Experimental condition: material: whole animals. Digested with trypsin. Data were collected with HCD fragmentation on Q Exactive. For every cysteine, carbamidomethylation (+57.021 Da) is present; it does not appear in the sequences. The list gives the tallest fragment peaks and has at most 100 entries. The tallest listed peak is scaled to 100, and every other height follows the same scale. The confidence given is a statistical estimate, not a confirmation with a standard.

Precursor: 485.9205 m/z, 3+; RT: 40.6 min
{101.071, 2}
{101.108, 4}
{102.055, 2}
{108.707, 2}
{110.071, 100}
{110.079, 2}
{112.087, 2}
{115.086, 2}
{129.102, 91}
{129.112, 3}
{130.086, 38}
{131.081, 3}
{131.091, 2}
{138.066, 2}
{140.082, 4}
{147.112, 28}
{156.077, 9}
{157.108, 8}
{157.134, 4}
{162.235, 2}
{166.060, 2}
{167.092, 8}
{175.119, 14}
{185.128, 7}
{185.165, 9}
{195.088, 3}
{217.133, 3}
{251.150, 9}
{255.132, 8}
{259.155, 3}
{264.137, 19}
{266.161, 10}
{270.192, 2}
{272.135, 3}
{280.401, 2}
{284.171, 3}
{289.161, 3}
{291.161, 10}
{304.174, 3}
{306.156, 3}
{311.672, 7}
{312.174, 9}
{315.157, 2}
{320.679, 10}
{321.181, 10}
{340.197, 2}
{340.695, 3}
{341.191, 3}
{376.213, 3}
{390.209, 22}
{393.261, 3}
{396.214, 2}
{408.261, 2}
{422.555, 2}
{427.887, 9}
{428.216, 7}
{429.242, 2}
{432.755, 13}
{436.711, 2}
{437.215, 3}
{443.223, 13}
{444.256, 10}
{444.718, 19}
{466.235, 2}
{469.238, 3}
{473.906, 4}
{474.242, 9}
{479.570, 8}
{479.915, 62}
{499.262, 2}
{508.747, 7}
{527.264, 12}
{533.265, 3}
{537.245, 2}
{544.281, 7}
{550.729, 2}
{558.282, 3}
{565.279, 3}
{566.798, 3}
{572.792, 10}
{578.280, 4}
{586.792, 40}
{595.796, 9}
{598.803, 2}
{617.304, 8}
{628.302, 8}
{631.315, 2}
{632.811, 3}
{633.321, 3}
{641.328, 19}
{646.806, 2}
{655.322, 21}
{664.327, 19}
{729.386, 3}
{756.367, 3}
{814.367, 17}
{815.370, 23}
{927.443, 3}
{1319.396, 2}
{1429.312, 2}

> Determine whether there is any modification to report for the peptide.
Negative.

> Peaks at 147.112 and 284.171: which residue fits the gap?
The gap amounts to 137.059; the matching residue is histidine (H) at residue mass 137.059.

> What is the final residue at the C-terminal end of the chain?
It is lysine (K).

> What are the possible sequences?
1. RFPTDRDQVGHK | almost certain

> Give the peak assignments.
Imm-H = 110.071, y1-18 = 129.102, prec-18^3+ = 479.915, b10^2+ = 586.792, y1-17 = 130.086, y1 = 147.112, b11^2+ = 655.322, b7^2+ = 444.718, y2-18 = 266.161, b5 = 617.304, b8^2+ = 508.747, Imm-K = 101.108, b10-17^2+ = 578.280, b2 = 304.174, b9^2+ = 558.282, y3 = 341.191, y2 = 284.171, a1 = 129.112, Imm-Q = 101.071, b11-17^2+ = 646.806, internal RDQV = 499.262, Imm-R-17 = 112.087, y1-17 M+1 = 131.091

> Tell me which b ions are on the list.
b2, b5, b7, b8, b9, b10 and b11.